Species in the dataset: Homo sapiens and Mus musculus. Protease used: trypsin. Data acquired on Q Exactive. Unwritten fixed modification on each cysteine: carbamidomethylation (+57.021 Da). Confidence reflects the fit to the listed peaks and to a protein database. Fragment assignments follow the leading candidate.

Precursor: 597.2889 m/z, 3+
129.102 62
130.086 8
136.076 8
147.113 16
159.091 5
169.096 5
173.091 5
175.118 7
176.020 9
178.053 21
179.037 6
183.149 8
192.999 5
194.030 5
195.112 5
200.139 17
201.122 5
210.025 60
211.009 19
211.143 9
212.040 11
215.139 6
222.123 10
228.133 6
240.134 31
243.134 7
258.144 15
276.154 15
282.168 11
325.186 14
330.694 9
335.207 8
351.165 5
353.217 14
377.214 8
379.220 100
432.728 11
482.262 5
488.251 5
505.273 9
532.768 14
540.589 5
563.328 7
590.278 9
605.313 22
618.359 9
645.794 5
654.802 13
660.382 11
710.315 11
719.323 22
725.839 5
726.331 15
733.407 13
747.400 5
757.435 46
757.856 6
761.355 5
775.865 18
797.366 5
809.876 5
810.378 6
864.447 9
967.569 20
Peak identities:
147.113,y1
276.154,y2
605.313,y5
733.407,y6
864.447,y7
432.728,y7²⁺
532.768,y9²⁺
590.278,y10²⁺
654.802,y11²⁺
719.323,y12²⁺
775.865,y13²⁺
240.134,b2
353.217,b3
482.262,b4
726.331,b6
797.366,b7
757.856,b13²⁺
129.102,y1-H2O
130.086,y1-NH3
258.144,y2-H2O
645.794,y11-H2O²⁺
710.315,y12-H2O²⁺
222.123,b2-H2O
335.207,b3-H2O
Candidate peptides:
  [Gln->pyro-Glu]-QKLEEDAEMKSLEEK, probability 99%
Mods: cyclisation to pyroglutamate on the N-terminus; Chemical formula: C75H124N18O30S; Calculated monoisotopic mass: 1788.8451 Da; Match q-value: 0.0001; Organism: Homo sapiens; Neutral mass: 1788.845 Da; Stretches of unproven order: Q1-K2, S11-E13